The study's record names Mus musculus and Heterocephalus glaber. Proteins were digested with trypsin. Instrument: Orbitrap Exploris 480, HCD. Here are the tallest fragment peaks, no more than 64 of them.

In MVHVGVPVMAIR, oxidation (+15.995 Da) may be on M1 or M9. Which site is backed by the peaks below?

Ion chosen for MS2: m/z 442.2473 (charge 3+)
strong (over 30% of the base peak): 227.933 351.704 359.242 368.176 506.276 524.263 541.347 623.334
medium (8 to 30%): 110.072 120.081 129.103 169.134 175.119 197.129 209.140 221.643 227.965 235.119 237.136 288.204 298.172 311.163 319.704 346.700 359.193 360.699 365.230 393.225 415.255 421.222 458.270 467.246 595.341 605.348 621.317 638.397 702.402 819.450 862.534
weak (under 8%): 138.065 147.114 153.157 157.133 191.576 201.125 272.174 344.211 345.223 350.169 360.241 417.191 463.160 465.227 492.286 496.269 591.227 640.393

Localization to M9 is in line with y4 at 506.276, b5 at 524.263 and b6 at 623.334; localization to M1 is not. Site: M9. Peptide: MVHVGVPVM(ox)AIR.

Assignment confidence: 0.99
Explained peaks: 110.072 (H immonium) | 169.134 (internal VP-CO) | 175.119 (y1) | 197.129 (internal VP) | 209.140 (internal VH-CO) | 237.136 (internal VH) | 288.204 (y2) | 319.704 (y6-CH4SO++) | 350.169 (b3-H2O) | 351.704 (y6++) | 359.242 (y3) | 360.699 (b7++) | 368.176 (b3) | 393.225 (internal VHVG) | 467.246 (b4) | 496.269 (a5) | 506.276 (y4) | 524.263 (b5) | 541.347 (y5-CH4SO) | 595.341 (a6) | 605.348 (y5) | 623.334 (b6) | 638.397 (y6-CH4SO) | 702.402 (y6) | 819.450 (b8)